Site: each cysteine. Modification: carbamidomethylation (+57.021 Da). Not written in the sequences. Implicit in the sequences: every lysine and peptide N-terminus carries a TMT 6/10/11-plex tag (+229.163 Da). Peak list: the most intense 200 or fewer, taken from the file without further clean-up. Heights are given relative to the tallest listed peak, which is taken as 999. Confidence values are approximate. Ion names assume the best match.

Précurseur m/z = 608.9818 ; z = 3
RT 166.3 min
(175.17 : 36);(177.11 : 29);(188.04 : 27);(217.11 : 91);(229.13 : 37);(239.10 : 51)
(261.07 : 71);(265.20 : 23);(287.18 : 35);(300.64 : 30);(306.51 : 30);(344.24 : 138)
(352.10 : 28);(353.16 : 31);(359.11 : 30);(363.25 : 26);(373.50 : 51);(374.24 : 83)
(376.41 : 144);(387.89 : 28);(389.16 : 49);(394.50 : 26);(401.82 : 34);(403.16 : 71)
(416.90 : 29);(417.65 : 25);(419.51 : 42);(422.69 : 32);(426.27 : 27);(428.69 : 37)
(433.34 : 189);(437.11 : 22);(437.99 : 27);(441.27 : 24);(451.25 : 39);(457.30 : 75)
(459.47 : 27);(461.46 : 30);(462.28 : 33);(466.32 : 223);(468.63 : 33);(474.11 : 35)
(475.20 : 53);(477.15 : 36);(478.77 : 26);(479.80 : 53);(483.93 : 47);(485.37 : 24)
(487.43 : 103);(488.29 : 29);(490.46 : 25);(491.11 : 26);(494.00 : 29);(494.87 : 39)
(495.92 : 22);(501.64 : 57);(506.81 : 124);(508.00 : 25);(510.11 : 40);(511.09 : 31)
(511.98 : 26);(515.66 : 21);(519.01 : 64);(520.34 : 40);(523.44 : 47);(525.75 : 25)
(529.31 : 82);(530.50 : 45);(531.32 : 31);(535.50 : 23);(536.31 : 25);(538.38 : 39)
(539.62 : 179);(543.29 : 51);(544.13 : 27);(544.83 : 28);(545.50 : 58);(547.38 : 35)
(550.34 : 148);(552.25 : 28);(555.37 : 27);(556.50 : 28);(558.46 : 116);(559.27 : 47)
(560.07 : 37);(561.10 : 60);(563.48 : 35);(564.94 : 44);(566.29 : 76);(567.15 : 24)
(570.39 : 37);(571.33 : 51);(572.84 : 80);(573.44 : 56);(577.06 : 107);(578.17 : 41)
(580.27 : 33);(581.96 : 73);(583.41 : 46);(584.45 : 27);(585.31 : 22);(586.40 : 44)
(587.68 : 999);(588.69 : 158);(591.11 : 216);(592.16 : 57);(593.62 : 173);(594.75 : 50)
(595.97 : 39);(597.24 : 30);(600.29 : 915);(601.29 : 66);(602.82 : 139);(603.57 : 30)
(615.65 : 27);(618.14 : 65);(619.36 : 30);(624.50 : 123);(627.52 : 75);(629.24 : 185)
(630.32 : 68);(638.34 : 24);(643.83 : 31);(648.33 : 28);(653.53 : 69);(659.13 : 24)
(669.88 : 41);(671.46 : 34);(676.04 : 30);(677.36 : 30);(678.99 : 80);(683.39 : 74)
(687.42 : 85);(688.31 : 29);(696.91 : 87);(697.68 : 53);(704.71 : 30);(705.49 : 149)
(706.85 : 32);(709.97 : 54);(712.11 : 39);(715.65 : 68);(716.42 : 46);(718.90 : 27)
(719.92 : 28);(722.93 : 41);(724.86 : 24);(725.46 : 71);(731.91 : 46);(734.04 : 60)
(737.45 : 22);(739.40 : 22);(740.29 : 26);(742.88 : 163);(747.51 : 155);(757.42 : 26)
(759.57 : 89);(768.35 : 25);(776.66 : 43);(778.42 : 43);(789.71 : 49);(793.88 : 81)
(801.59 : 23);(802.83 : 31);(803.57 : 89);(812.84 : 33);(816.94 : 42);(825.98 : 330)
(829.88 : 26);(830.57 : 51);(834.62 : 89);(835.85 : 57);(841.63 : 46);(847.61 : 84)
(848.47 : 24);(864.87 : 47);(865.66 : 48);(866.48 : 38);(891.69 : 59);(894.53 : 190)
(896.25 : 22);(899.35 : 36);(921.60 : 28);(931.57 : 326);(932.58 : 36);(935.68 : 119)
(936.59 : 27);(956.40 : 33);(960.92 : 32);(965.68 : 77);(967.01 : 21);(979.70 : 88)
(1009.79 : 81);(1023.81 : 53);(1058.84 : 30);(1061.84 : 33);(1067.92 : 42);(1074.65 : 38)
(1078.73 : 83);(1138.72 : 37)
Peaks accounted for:
175.17  y1
550.34  y4
687.42  y5
344.24  y5++
834.62  y6
931.57  y7
466.32  y7++
1078.73  y8
600.29  b3
747.51  b4
894.53  b5
1138.72  b7
825.98  b11++
759.57  b10-H2O++
487.43  b2 or b6-H2O++
601.29  b3 iso1
688.31  y5 iso1
932.58  y7 iso1
Likeliest peptide: EQLM[Oxidation]FPFHFLDR [0.99]
PTMs: oxidation on M4
Formula: C83[13C]4H126N19[15N]O21S
Mass error: +0.2 ppm
Share of listed intensity explained: 23%
Protein: Small ribosomal subunit protein uS9m (Mrps9, Q9D7N3)
Position in protein: 305-316
Taxon: Mus musculus
Measured neutral mass: 1823.924 Da

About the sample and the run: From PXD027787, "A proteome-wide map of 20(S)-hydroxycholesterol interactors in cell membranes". Taxonomy: Mus musculus. Peptides were produced with trypsin as the protease. How were the ions fragmented? By CID. Low-resolution MS/MS; allow 0.5 m/z on fragment masses.